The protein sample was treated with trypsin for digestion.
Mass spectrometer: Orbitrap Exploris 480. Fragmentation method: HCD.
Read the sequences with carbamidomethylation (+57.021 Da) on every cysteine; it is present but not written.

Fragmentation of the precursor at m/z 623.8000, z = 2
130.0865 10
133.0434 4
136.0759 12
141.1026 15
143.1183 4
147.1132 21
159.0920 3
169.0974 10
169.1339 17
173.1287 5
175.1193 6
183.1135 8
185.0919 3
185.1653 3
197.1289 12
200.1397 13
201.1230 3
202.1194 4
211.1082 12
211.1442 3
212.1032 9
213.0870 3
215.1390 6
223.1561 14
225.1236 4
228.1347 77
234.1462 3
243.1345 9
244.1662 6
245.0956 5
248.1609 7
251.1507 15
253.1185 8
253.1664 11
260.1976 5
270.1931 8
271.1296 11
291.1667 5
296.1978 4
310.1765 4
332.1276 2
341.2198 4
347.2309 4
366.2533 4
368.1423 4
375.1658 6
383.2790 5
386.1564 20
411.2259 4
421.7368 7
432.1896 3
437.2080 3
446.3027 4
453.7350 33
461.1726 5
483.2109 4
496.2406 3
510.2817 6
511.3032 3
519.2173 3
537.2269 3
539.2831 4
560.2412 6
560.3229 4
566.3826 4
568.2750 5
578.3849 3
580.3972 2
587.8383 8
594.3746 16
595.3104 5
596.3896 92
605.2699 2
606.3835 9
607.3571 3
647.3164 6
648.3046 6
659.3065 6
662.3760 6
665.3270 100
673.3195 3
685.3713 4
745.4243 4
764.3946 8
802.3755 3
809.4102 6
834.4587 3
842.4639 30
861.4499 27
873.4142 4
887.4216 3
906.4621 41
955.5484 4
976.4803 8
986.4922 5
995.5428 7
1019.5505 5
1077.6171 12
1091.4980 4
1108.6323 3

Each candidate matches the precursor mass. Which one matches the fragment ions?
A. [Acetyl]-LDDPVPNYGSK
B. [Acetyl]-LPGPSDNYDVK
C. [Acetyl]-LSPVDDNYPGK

Option A. Matched b and y ions stand at 12 for A, 3 for B and 3 for C.

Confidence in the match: high, 90%
Peak labels: y1-NH3 (130.0865) | imm Y (136.0759) | y1 (147.1132) | y2 (234.1462) | a2 (243.1345) | b2-H2O (253.1185) | b2 (271.1296) | y3 (291.1667) | b3-H2O (368.1423) | int. PNY (375.1658) | b3 (386.1564) | int. PNYG (432.1896) | y4-NH3 (437.2080) | b4 (483.2109) | int. PNYGS (519.2173) | y5 (568.2750) | y6-H2O (647.3164) | y6-NH3 (648.3046) | y6 (665.3270) | y7 (764.3946) | y8 (861.4499) | y9 (976.4803) | y10 (1091.4980)